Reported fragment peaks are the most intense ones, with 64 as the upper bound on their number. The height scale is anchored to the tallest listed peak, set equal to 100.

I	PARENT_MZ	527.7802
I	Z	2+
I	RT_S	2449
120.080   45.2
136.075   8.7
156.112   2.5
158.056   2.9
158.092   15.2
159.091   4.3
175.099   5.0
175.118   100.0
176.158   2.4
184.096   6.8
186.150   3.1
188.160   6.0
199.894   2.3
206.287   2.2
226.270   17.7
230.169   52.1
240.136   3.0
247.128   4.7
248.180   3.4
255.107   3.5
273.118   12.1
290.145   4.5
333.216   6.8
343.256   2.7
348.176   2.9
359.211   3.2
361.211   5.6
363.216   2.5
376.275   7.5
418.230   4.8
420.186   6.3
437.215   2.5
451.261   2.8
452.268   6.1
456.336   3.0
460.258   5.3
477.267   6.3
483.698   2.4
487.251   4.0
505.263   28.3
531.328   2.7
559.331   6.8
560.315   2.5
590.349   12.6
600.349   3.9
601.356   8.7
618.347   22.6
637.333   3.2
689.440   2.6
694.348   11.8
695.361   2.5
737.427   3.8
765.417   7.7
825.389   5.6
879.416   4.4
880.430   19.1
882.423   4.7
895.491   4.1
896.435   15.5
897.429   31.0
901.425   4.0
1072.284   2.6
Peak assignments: 120.080 [imm(F)], 158.092 [y1-17], 175.118 [y1], 230.169 [tag ion], 273.118 [y2-17], 290.145 [y2], 333.216 [a1], 361.211 [b1], 418.230 [b2], 420.186 [y3-17], 437.215 [y3], 477.267 [a3], 487.251 [b3-18], 505.263 [b3], 590.349 [a4], 618.347 [b4], 637.333 [y5], 694.348 [y6], 765.417 [b5], 880.430 [b6]
Hits:
- (tmt)-MGSIFDR, 0.99
PTMs: a TMT 6/10/11-plex tag on the N-terminus
Formula: C43[13C]4H76N11[15N]O13S
Calculated monoisotopic mass: 1053.5480 Da
Intensity explained: 63%
Cleavages seen: 6 of 6
Protein: Smoothelin (SMTN, P53814)
Position in protein: 718-724
Protein's organism: Homo sapiens
Measured neutral mass: 1053.546 Da

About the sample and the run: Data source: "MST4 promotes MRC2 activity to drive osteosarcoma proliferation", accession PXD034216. Sample source (organism): Homo sapiens. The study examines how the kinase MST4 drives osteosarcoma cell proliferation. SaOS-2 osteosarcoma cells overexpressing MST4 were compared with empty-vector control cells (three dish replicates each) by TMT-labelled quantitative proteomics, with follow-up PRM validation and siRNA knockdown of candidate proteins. Recorded for this sample: strain: SaOS-2; material: osteosarcoma cells; tmt mix: MST4 overexpression and empty vector control, three replicates each. The digestion used trypsin. How were the spectra acquired? On Orbitrap Fusion, using HCD.